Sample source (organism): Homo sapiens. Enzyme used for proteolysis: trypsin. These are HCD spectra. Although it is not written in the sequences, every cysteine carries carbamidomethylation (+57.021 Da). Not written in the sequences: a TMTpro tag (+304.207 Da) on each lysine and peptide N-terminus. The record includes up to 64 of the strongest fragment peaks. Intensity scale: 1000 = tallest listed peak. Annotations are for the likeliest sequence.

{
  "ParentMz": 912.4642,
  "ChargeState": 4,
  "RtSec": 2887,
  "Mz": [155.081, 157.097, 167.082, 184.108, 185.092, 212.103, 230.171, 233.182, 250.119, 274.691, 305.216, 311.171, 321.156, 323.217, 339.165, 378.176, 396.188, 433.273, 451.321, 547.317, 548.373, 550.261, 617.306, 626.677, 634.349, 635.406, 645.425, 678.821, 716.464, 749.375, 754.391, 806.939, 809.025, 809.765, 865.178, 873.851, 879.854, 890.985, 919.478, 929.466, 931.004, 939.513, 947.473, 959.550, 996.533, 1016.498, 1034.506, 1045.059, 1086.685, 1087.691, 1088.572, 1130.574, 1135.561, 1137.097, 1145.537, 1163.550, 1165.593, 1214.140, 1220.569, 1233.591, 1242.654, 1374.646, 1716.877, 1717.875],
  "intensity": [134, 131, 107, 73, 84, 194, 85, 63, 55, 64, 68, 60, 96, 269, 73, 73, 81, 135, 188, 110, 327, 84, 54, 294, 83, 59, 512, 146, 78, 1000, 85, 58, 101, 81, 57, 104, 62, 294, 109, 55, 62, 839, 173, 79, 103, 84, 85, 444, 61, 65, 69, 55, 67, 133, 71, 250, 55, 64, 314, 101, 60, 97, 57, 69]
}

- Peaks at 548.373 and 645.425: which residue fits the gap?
  The match is proline (P): gap 97.052, residue mass 97.053.

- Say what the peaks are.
  155.08: GP internal
157.10: PS-28 internal
167.08: PS-18 internal
184.11: PN-28 internal
185.09: PS internal
212.10: PN internal
274.69: y2^2
305.22: tag ion
323.22: y3^2
339.17: PGPS internal
396.19: PSPN internal
433.27: b1
451.32: y1
547.32: b2
548.37: y2
550.26: PGPSPN internal
626.68: y14^3
634.35: b3
645.43: y3
716.46: y4
749.38: b4
806.94: y11^2
809.77: y20^3
890.99: y13^2
919.48: a6
929.47: b6-18
931.00: y14-17^2
939.51: y14^2
947.47: b6
959.55: y6
996.53: y15^2
1016.50: b7-18
1034.51: b7
1045.06: y16^2
1088.57: y17^2
1135.56: a8
1137.10: y18^2
1145.54: b8-18
1163.55: b8
1214.14: y20^2
1220.57: b9
1242.65: y21^2
1374.65: b11

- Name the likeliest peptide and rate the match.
  - QNSDPTSEGPGPSPNPPAWVRPDNEAPPK: 0.99

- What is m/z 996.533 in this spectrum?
  Assignment for m/z 996.533: y15^2, i.e. the last 15 residues (NPPAWVRPDNEAPPK), charge 2+.

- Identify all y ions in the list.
  y1, y2, y3, y4, y6, y11, y13, y14, y15, y16, y17, y18, y20 and y21.